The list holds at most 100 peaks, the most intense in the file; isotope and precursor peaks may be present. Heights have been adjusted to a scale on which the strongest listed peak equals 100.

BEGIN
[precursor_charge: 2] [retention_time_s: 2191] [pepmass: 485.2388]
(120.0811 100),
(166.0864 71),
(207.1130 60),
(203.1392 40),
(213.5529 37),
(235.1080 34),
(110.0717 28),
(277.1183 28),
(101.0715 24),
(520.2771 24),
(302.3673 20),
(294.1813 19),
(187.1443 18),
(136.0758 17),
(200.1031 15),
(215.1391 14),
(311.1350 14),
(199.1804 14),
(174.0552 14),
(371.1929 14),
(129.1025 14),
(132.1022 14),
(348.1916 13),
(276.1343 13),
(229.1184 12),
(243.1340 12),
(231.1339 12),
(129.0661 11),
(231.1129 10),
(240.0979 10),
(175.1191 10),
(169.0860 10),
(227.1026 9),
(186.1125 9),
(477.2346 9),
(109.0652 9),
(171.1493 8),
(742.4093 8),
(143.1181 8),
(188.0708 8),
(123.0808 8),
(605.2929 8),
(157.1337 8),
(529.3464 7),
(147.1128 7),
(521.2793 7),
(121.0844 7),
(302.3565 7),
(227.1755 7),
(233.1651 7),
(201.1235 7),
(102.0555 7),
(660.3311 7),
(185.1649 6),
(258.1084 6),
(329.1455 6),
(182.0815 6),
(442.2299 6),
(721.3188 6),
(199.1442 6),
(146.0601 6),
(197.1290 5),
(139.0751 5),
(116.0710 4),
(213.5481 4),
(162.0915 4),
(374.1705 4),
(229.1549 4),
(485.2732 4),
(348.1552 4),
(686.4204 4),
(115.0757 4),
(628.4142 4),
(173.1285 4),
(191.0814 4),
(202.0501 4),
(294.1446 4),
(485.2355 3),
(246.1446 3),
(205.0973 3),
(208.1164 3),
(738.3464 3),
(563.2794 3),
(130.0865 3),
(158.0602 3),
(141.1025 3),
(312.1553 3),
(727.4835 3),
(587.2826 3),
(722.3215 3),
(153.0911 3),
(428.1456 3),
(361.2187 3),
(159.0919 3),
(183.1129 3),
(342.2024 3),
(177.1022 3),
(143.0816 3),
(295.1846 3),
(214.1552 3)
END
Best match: SFIEQAQF (prob. 99%)
Mods: none; Chemical formula: C45H64N10O14; Monoisotopic mass: 968.4603 Da; Bonds covered: 6 of 7; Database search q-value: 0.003; Observed mass: 968.463 Da; Specificity: one end was not made by the enzyme
Ions assigned: 166.0864 is y1 +F | 294.1446 is y2 +Q | 235.1080 is b2 +SF | 348.1916 is b3 +I | 477.2346 is b4 +E | 605.2929 is b5 +Q | 276.1343 is y2-H2O | 277.1183 is y2-NH3 | 348.1552 is y3-NH3 | 587.2826 is b5-H2O | 207.1130 is a2 | 485.2355 is p++ | 311.1350 is internal-EQA-H2O | 329.1455 is internal-EQA | 371.1929 is internal-IEQ | 442.2299 is internal-IEQA | 101.0715 is imm Q | 102.0555 is imm E | 120.0811 is imm F | 121.0844 is imm F isotope | 208.1164 is a2 isotope

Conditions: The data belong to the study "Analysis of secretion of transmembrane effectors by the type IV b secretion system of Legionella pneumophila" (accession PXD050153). Sampled organism(s): Legionella pneumophila. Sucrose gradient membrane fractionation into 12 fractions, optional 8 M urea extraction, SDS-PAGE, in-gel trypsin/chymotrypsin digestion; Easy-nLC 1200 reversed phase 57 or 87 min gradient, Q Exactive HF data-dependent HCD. Peptides were produced with trypsin as the protease. The method of fragmentation was HCD.